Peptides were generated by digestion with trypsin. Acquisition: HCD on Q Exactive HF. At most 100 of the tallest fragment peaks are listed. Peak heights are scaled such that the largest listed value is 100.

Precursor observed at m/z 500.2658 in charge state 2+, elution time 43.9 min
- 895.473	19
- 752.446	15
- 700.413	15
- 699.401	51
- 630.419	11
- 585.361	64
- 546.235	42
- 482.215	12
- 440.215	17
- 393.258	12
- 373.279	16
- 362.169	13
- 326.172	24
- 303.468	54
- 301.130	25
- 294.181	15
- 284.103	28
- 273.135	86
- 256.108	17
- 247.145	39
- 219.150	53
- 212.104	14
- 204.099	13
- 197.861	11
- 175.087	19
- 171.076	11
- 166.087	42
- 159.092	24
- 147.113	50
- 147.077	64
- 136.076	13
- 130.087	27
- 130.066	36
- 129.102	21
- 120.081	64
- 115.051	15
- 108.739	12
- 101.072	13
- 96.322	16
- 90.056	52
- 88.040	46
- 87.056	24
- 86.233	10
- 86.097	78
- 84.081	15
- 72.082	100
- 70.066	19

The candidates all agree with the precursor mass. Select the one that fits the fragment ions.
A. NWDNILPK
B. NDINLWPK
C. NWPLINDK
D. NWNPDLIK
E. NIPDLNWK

It is D, NWNPDLIK.

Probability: 98%
Peak annotations: 70.07 [immonium P], 84.08 [immonium K-NH3], 86.10 [immonium L/I], 87.06 [a1], 88.04 [immonium D], 129.10 [y1-H2O], 130.09 [y1-NH3], 147.11 [y1], 159.09 [immonium W], 273.14 [a2], 284.10 [b2-NH3], 301.13 [b2], 326.17 [internal-PDL], 373.28 [y3], 440.22 [internal-NPDL], 585.36 [y5], 699.40 [y6]